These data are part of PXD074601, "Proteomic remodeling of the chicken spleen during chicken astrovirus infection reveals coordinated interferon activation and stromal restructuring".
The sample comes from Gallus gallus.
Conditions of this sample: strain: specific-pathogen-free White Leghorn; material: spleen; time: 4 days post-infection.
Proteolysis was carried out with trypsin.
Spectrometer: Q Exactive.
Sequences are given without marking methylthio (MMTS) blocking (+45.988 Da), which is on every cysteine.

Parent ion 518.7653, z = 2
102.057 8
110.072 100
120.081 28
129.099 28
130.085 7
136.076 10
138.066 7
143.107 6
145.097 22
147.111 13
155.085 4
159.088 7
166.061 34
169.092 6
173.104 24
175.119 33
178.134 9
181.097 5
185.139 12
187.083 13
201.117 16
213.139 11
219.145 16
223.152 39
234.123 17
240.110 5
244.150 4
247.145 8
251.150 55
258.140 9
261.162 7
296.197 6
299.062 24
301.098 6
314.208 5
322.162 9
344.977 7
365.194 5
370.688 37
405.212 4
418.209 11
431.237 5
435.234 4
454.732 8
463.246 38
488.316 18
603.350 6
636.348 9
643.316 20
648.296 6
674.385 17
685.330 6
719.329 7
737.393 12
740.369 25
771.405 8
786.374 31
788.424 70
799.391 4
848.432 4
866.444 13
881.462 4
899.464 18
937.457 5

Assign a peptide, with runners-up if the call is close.
HLTSYPYR
Confidence in the match: 0.99
Could also be: nothing close

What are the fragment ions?
175.119 y1, 435.234 y3, 685.330 y5, 786.374 y6, 899.464 y7, 251.150 b2, 418.209 y3-NH3, 881.462 y7-H2O, 223.152 a2, 110.072 immonium H, 136.076 immonium Y

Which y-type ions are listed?
y1, y3, y5, y6 and y7.

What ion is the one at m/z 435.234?
Peak at m/z 435.234, assigned y3: the last 3 residues (PYR), charge 1+.